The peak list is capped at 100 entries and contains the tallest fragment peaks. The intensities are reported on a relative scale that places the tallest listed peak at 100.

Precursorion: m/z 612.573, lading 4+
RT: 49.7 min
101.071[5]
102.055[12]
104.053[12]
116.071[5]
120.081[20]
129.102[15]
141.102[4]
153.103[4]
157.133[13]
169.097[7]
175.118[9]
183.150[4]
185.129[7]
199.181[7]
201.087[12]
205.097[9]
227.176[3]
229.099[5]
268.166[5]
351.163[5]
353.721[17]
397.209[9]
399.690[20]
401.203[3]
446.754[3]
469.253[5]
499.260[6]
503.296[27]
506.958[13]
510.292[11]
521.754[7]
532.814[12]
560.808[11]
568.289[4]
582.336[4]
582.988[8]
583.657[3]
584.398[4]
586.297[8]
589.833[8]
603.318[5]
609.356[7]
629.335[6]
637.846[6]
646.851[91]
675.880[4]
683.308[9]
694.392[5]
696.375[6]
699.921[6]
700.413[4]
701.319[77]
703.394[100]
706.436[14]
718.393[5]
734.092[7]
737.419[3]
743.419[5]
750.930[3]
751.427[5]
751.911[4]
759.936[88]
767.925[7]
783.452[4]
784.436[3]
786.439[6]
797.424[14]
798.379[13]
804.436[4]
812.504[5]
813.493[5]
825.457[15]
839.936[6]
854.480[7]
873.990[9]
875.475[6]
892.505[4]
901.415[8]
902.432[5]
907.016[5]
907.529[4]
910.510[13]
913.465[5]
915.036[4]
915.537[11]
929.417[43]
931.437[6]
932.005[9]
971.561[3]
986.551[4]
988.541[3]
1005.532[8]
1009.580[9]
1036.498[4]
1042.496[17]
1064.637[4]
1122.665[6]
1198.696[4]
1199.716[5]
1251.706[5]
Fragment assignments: 175.118 y1 | 706.436 y5 | 353.721 y5²⁺ | 892.505 y7 | 446.754 y7²⁺ | 503.296 y8²⁺ | 560.808 y9²⁺ | 646.851 y11²⁺ | 703.394 y12²⁺ | 759.936 y13²⁺ | 506.958 y13³⁺ | 825.457 y14²⁺ | 873.990 y15²⁺ | 582.988 y15³⁺ | 499.260 b5 | 586.297 b6 | 701.319 b7 | 351.163 b7²⁺ | 798.379 b8 | 399.690 b8²⁺ | 929.417 b9 | 1042.496 b10 | 521.754 b10²⁺ | 804.436 y6-NH3 | 875.475 y7-NH3 | 637.846 y11-H2O²⁺ | 694.392 y12-H2O²⁺ | 750.930 y13-H2O²⁺ | 751.427 y13-NH3²⁺ | 568.289 b6-H2O | 683.308 b7-H2O | 901.415 a9 | 157.133 internal LA-CO | 185.129 internal LA | 199.181 internal LL-CO | 201.087 internal EA | 227.176 internal LL | 229.099 internal PM | 401.203 internal LATD | 102.055 imm(E) | 104.053 imm(M)
Suggested sequence: AREAASDPMLLATDLADYLVRR 99%
PTMs: none
Theoretical neutral mass: 2446.2638 Da
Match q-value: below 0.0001
Organism: Akkermansia muciniphila
Observed mass: 2446.263 Da
Looks chimeric with: FGIPAVELVLTNLHAGGK/3 at m/z 612.69, with 205.097 b2 | 469.253 y5 | 582.336 y6 | 696.375 y7 | 797.424 y8 | 910.510 y9 | 1009.580 y10 | 1122.665 y11 | 1251.706 y12

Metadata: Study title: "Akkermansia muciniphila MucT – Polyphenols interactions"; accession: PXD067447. In terms of species, the sample is from Akkermansia muciniphila ATCC BAA-835. Recorded for this sample: strain: MucT (ATCC BAA-835); material: cells; medium: basal medium; treatment: vehicle control; time: 21 h. The digest was prepared with trypsin. The spectra come from Orbitrap Exploris 480, and fragmentation was by HCD.